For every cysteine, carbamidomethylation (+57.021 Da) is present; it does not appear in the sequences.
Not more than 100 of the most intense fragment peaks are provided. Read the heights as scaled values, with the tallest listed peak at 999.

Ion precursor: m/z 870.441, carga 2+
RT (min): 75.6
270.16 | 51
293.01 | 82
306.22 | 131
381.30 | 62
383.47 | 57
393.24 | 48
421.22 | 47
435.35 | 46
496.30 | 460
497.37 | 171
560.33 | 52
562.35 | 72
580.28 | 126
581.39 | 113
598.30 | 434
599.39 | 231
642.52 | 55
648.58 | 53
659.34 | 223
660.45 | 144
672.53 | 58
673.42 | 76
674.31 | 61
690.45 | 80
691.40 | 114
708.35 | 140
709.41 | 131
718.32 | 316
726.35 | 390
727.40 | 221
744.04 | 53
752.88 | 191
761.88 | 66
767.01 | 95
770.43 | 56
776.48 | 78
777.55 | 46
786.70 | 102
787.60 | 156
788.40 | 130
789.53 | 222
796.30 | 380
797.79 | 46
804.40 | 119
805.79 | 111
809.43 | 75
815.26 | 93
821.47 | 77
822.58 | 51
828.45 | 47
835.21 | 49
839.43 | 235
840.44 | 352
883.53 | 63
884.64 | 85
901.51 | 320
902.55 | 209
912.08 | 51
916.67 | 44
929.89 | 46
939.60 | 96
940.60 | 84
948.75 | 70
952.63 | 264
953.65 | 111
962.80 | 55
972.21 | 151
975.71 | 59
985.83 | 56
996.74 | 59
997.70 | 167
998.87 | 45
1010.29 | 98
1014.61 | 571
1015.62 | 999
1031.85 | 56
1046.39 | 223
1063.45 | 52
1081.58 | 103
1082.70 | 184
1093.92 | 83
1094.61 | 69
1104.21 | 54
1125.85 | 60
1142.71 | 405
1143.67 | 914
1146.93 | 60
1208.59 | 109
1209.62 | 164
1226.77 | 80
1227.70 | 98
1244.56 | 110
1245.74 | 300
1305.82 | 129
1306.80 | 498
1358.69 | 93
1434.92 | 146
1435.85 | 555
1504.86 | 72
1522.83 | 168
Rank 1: DGPLLYELLQYESSL (confidence 0.99)
PTMs: none | Chemical formula: C80H122N16O27 | Share of listed intensity explained: 33%
Labelled peaks: 306.22 (y3+) | 435.35 (y4+) | 598.30 (y5+) | 726.35 (y6+) | 839.43 (y7+) | 952.63 (y8+) | 1081.58 (y9+) | 1244.56 (y10+) | 270.16 (b3+) | 496.30 (b5+) | 659.34 (b6+) | 901.51 (b8+) | 1014.61 (b9+) | 1142.71 (b10+) | 1305.82 (b11+) | 580.28 (y5-H2O+) | 708.35 (y6-H2O+) | 821.47 (y7-H2O+) | 770.43 (b7-H2O+) | 883.53 (b8-H2O+) | 1504.86 (b13-NH3+) | 497.37 (b5+ isotope) | 727.40 (y6+ isotope) | 822.58 (y7-H2O+ isotope) | 902.55 (b8+ isotope) | 953.65 (y8+ isotope)

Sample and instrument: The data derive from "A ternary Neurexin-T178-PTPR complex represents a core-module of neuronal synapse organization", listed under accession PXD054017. The study's record names Mus musculus and Rattus norvegicus. The sample: material: brain membrane fraction; treatment: affinity purification with anti-XKR6; method: Orbitrap Elite, CID top10. Enzyme used for proteolysis: trypsin. Note that fragmentation was by CID. Fragment tolerance: 0.5 m/z.